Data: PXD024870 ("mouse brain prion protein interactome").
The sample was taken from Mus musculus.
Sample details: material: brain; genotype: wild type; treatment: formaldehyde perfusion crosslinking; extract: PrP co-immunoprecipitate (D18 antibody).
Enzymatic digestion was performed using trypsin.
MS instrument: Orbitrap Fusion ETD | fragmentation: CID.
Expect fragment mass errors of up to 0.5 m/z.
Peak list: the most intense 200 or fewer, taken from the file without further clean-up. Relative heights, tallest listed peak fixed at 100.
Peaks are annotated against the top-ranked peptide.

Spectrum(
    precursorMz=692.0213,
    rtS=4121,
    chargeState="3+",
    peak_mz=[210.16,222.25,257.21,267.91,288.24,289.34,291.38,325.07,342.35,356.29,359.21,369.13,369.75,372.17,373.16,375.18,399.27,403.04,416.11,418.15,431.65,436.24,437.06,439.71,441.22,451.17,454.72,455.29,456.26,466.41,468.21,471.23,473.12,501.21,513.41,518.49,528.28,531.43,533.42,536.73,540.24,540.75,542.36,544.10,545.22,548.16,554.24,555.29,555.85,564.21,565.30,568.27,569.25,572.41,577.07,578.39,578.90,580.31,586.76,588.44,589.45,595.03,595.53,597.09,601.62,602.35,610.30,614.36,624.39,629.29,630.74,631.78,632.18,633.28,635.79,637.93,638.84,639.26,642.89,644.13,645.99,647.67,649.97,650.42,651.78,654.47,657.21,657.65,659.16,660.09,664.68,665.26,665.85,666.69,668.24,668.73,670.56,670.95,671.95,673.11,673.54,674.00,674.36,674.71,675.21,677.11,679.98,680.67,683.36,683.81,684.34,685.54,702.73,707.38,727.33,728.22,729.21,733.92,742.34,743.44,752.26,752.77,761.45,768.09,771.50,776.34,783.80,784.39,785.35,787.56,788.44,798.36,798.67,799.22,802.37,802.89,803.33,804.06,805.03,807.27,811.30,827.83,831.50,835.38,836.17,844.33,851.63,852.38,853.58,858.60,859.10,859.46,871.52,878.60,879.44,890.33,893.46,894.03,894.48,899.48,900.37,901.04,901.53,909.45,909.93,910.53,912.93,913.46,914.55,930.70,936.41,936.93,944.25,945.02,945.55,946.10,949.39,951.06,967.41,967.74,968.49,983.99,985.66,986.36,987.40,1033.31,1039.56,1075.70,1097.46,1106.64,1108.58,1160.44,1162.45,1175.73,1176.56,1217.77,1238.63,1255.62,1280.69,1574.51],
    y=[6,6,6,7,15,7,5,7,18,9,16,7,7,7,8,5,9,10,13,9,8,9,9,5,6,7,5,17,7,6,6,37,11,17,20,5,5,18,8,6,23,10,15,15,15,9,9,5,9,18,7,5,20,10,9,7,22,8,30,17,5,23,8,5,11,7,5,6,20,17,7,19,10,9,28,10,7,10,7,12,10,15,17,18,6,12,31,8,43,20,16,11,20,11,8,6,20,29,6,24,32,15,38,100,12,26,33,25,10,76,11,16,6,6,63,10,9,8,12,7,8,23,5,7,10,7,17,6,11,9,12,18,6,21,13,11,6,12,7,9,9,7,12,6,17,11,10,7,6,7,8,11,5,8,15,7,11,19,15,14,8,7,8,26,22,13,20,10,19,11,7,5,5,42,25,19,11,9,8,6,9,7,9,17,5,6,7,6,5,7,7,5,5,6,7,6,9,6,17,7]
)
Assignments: 288.24 = y2; 564.21 = y4; 727.33 = y5; 798.36 = y6; 899.48 = y7; 986.36 = y8; 1160.44 = y10; 802.37 = y14^2; 859.10 = y15^2; 909.45 = y16^2; 945.02 = y17^2; 257.21 = b3; 471.23 = b5; 914.55 = b9; 501.21 = b10^2; 1175.73 = b12; 588.44 = b12^2; 674.71 = b14^2; 894.03 = b17^2; 554.24 = b6-H2O; 565.30 = y4 13C; 728.22 = y5 13C; 900.37 = y7 13C; 987.40 = y8 13C
Proposed peptide: GKATLTVDKSSSTAYM[+15.9949]ELR
Estimated confidence: 0.90
Close rivals: GKATLTVDKSSSATYM[+15.9949]ELR (0.10)
Mods: oxidation on M16
Chemical formula: C87H148N24O32S
Mass error: +0.4 ppm
Observed mass: 2073.042 Da
Order not fixed by the main ion series: G1-K2, T6-K9, M16-E17, L18-R19